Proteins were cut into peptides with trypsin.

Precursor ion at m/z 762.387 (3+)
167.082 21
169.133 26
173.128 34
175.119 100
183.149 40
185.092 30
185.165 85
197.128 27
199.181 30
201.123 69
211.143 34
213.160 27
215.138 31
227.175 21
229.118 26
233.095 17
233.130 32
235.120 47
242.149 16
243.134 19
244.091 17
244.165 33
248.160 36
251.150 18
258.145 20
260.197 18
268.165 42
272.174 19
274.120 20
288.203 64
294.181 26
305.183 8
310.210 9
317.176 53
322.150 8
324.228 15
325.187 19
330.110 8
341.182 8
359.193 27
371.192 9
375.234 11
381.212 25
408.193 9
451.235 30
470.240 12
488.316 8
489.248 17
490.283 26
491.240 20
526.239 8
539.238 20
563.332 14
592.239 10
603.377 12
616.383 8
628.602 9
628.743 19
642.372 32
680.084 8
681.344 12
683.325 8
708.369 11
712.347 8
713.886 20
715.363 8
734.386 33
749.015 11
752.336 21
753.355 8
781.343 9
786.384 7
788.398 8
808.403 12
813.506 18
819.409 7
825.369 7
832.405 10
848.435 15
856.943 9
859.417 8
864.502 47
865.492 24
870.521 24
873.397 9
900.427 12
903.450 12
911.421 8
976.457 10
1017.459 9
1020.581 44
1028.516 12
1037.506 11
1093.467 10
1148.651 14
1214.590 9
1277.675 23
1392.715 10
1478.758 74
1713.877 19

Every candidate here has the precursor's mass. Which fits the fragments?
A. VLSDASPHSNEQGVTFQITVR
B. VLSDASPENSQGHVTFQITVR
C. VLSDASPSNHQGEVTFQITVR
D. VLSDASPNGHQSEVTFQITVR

A

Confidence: confident
Peak assignments: 175.119 [y1], 375.234 [y3], 488.316 [y4], 616.383 [y5], 864.502 [y7], 1020.581 [y9], 1148.651 [y10], 1277.675 [y11], 1478.758 [y13], 808.403 [y14++], 856.943 [y15++], 213.160 [b2], 848.435 [y15-NH3++], 753.355 [b15-NH3++], 185.165 [a2], 258.145 [internal-GVT], 322.150 [internal-SPH]